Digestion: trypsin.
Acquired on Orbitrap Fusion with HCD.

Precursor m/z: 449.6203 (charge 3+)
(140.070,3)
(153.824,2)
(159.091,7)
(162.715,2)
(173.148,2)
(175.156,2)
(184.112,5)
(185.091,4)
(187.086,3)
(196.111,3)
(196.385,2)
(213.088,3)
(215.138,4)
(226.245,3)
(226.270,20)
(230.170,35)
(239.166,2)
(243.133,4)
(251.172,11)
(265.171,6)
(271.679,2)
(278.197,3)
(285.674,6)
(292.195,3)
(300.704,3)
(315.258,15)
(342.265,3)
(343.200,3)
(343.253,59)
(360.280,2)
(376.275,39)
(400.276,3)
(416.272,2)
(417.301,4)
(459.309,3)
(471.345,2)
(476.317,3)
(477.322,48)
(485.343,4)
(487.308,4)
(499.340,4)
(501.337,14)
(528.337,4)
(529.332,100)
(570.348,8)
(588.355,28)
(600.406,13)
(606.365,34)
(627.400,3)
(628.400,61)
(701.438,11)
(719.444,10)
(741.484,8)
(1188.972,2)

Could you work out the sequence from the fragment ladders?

From precursor m/z 449.6203 and charge 3+, the neutral mass comes to 1345.839 Da.

From a start of water plus a proton (19.018), the y ions read from the C-terminal end:
y1 376.275: +357.257 = K(+229.16)
y2 477.322: +101.047 = T
y3 606.365: +129.043 = E
y4 719.444: +113.079 = L/I
Subtracting the last y ion from MH+: 627.40 = a gap of unknown composition

b-ion series, N-terminus onward, starting at 1.007 (a proton):
b1 343.253: +342.246 = L/I with the terminal +229.16
b2 529.332: +186.079 = W
b3 628.400: +99.068 = V
b4 741.484: +113.084 = L/I
MH+ minus water minus the last b ion: 587.35 = a gap of unknown composition

Match = (+229.16)-LWVLETK(+229.16), mass (calc.) = 1345.838 Da. Note that the steps do not separate L from I.

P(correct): 0.99
Labelled peaks: {"159.091": "Imm-W", "215.138": "int. LE-CO", "230.170": "intact tag", "239.166": "y2(2+)", "243.133": "int. LE", "315.258": "a1", "343.253": "b1", "376.275": "y1", "459.309": "y2-H2O", "477.322": "y2", "501.337": "a2", "529.332": "b2", "588.355": "y3-H2O", "600.406": "a3", "606.365": "y3", "628.400": "b3", "701.438": "y4-H2O", "719.444": "y4", "741.484": "b4"}